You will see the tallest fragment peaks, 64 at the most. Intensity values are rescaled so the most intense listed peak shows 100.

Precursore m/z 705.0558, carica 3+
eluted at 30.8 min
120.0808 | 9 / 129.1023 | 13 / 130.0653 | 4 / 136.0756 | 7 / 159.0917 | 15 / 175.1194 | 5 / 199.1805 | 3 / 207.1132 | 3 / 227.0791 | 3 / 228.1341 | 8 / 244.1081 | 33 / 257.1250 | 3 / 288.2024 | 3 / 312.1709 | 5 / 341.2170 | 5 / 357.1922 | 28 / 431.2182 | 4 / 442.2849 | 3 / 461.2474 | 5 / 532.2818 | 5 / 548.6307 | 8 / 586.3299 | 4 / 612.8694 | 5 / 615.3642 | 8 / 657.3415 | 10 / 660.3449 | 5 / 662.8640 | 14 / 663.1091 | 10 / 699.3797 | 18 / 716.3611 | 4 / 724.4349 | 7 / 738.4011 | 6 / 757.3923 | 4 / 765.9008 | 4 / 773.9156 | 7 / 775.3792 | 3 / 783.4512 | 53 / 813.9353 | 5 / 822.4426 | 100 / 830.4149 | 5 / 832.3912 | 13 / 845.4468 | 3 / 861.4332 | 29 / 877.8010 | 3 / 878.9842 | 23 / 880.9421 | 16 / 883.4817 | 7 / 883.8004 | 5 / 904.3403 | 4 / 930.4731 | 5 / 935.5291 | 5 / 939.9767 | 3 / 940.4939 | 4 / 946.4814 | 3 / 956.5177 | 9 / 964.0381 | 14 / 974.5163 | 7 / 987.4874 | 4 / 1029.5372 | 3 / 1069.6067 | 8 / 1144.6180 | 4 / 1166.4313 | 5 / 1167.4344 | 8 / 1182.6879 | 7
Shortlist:
* WGILPAGHRINDPAPVFPR 0.99
Mods: none | Calculated mass: 2112.1381 Da | Precursor error: +3.5 ppm | Intensity explained: 55% | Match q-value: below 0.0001 | From protein: Methionine--tRNA ligase (Amuc_2103, B2UPN4) | Observed mass: 2112.146 Da | Order not shown by the fragments: G7-D12, P13-A14, P15-P18
Interpreted peaks:
120.0808 → imm F
159.0917 → imm W
175.1194 → y1
228.1341 → internal-IN
244.1081 → b2
357.1922 → b3
586.3299 → y16^3
615.3642 → y5
657.3415 → b12-NH3^2
699.3797 → prec-NH3^3
738.4011 → y13^2
773.9156 → y14^2
783.4512 → y7
813.9353 → y15-NH3^2
822.4426 → y15^2
878.9842 → y16^2
935.5291 → y17^2
964.0381 → y18^2

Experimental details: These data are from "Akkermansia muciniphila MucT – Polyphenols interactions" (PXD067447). Organism of origin: Akkermansia muciniphila ATCC BAA-835. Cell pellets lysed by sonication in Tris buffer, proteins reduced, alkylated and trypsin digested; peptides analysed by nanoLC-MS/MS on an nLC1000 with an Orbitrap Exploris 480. Conditions of this sample: strain: MucT (ATCC BAA-835); material: cells; medium: basal medium; treatment: vehicle control; time: 21 h. Cleavage enzyme: trypsin. Peptides were fragmented with HCD and the spectra were recorded on Orbitrap Exploris 480.